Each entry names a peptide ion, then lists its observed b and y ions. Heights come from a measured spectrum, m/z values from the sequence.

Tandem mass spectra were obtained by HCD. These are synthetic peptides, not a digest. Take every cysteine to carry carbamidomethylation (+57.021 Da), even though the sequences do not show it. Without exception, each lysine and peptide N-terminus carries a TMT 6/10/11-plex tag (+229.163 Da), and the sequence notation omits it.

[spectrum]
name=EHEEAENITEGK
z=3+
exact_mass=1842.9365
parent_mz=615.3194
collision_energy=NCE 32
|| M/Z || Relative intensity || annotation ||
|| 248.639 || 10 || b2^2 ||
|| 313.161 || 60 || b3^2 ||
|| 332.197 || 30 || y4^2 ||
|| 359.213 || 20 || b1 ||
|| 376.276 || 60 || y1 ||
|| 377.682 || 250 || b4^2 ||
|| 413.201 || 340 || b5^2 ||
|| 433.297 || 500 || y2 ||
|| 477.722 || 500 || b6^2 ||
|| 496.272 || 80 || b2 ||
|| 534.743 || 1000 || b7^2 ||
|| 562.340 || 440 || y3 ||
|| 591.285 || 190 || b8^2 ||
|| 625.314 || 70 || b3 ||
|| 641.809 || 30 || b9^2 ||
|| 663.387 || 780 || y4 ||
|| 754.357 || 100 || b4 ||
|| 776.472 || 70 || y5 ||
|| 825.394 || 70 || b5 ||
|| 890.514 || 40 || y6 ||
|| 954.437 || 90 || b6 ||
|| 1068.479 || 110 || b7 ||
|| 1181.564 || 20 || b8 ||

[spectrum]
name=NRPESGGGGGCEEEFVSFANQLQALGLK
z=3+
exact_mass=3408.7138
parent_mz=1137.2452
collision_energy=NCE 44
|| M/Z || Relative intensity || annotation ||
|| 344.213 || 100 || b1 ||
|| 376.276 || 950 || y1 ||
|| 489.360 || 280 || y2 ||
|| 500.314 || 180 || b2 ||
|| 521.267 || 50 || b9^2 ||
|| 546.381 || 810 || y3 ||
|| 549.778 || 50 || b10^2 ||
|| 629.793 || 240 || b11^2 ||
|| 659.465 || 420 || y4 ||
|| 694.315 || 570 || b12^2 ||
|| 726.410 || 170 || b4 ||
|| 730.502 || 410 || y5 ||
|| 758.836 || 710 || b13^2 ||
|| 823.357 || 1000 || b14^2 ||
|| 858.561 || 150 || y6 ||
|| 896.892 || 290 || b15^2 ||
|| 927.485 || 60 || b7 ||
|| 946.426 || 90 || b16^2 ||
|| 971.645 || 110 || y7 ||
|| 984.506 || 50 || b8 ||
|| 989.942 || 50 || b17^2 ||
|| 1041.527 || 40 || b9 ||
|| 1098.549 || 90 || b10 ||
|| 1387.622 || 100 || b12 ||
|| 1516.665 || 90 || b13 ||
|| 1645.707 || 80 || b14 ||

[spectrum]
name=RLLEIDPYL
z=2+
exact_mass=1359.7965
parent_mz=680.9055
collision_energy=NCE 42
|| M/Z || Relative intensity || annotation ||
|| 132.102 || 30 || y1 ||
|| 295.165 || 150 || y2 ||
|| 371.245 || 500 || b4^2 ||
|| 386.271 || 100 || b1 ||
|| 392.218 || 50 || y3 ||
|| 427.787 || 100 || b5^2 ||
|| 485.300 || 1000 || b6^2 ||
|| 499.355 || 40 || b2 ||
|| 533.827 || 90 || b7^2 ||
|| 612.439 || 30 || b3 ||
|| 741.482 || 270 || b4 ||
|| 854.566 || 50 || b5 ||
|| 969.593 || 280 || b6 ||

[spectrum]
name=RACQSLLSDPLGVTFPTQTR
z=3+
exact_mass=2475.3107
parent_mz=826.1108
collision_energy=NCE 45
|| M/Z || Relative intensity || annotation ||
|| 175.119 || 650 || y1 ||
|| 276.167 || 100 || y2 ||
|| 301.666 || 50 || y5^2 ||
|| 373.202 || 260 || b4^2 ||
|| 386.271 || 280 || b1 ||
|| 404.225 || 140 || y3 ||
|| 416.718 || 950 || b5^2 ||
|| 457.308 || 120 || b2 ||
|| 473.261 || 660 || b6^2 ||
|| 505.273 || 120 || y4 ||
|| 529.803 || 340 || b7^2 ||
|| 573.319 || 150 || b8^2 ||
|| 602.326 || 790 || y5 ||
|| 617.339 || 140 || b3 ||
|| 630.832 || 1000 || b9^2 ||
|| 679.358 || 70 || b10^2 ||
|| 745.398 || 160 || b4 ||
|| 749.394 || 380 || y6 ||
|| 832.430 || 490 || b5 ||
|| 850.442 || 450 || y7 ||
|| 945.514 || 380 || b6 ||
|| 949.510 || 170 || y8 ||
|| 1006.532 || 640 || y9 ||
|| 1058.598 || 80 || b7 ||
|| 1119.616 || 200 || y10 ||
|| 1145.630 || 60 || b8 ||
|| 1216.668 || 500 || y11 ||
|| 1260.657 || 630 || b9 ||

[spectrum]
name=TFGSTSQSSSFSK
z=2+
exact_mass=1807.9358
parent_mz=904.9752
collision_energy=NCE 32
|| M/Z || Relative intensity || annotation ||
|| 331.218 || 1000 || b1 ||
|| 376.276 || 690 || y1 ||
|| 463.308 || 750 || y2 ||
|| 478.286 || 610 || b2 ||
|| 535.308 || 390 || b3 ||
|| 610.376 || 370 || y3 ||
|| 622.340 || 480 || b4 ||
|| 697.408 || 370 || y4 ||
|| 723.387 || 380 || b5 ||
|| 739.870 || 70 || y12^2 ||
|| 784.440 || 510 || y5 ||
|| 810.419 || 300 || b6 ||
|| 871.472 || 810 || y6 ||
|| 938.478 || 480 || b7 ||
|| 999.531 || 260 || y7 ||
|| 1025.510 || 280 || b8 ||
|| 1086.563 || 520 || y8 ||
|| 1112.542 || 190 || b9 ||
|| 1187.611 || 310 || y9 ||
|| 1199.574 || 210 || b10 ||
|| 1274.643 || 230 || y10 ||
|| 1331.664 || 550 || y11 ||
|| 1346.643 || 180 || b11 ||
|| 1433.675 || 170 || b12 ||
|| 1478.732 || 470 || y12 ||